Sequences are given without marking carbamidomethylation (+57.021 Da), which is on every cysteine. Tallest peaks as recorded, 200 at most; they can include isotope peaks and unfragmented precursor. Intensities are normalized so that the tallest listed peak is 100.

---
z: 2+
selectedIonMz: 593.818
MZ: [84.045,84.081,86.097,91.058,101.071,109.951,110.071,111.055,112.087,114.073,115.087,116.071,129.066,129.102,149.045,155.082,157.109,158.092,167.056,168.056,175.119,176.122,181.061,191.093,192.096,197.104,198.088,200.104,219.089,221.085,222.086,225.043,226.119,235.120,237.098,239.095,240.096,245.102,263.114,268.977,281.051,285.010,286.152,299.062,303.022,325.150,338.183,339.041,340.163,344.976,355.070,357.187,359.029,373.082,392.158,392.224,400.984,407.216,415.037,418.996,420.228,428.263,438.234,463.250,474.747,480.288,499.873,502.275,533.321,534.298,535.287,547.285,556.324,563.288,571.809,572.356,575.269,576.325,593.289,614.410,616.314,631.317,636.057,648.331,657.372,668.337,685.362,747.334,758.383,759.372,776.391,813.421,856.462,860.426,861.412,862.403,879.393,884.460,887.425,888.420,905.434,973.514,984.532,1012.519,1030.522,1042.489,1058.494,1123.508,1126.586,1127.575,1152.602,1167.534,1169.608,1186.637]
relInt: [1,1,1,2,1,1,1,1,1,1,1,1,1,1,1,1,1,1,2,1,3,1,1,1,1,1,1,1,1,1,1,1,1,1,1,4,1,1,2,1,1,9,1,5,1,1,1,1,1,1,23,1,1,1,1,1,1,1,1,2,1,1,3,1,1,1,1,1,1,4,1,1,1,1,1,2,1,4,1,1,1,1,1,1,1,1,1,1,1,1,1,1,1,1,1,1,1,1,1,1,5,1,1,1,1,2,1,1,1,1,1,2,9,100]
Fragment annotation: 1186.637 precursor | 175.119 y1 | 1012.519 b9 | 685.362 b6 | 1030.522 y9 | 884.460 b8 | 502.275 y4 | 813.421 b7 | 157.109 y1-H2O | 759.372 y6 | 856.462 a8 | 101.071 imm(Q) | 286.152 y2-NH3 | 112.087 imm(R-NH3) | 158.092 y1-NH3 | 860.426 y7 | 556.324 b5 | 407.216 b7(2+) | 657.372 a6 | 973.514 y8 | 84.045 imm(E-H2O) | 631.317 y5 | 86.097 imm(L/I) | 197.104 b2-NH3 | 428.263 b4 | 668.337 b6-NH3 | 357.187 y3-NH3 | 176.122 y1 M+1
Top candidate: RGITQEQAQR [60%]
Neutral mass: 1185.621 Da

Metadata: Taxon: Enterobacter cloacae. Sample details: strain: ATCC 23355; material: cell lysate; extract: streptavidin enrichment of click-labelled proteins. The proteins were cleaved with trypsin. The mass spectrometer used for acquisition was Q Exactive Plus. Where isotope peaks gave a fragment's charge, it was converted to its singly charged m/z.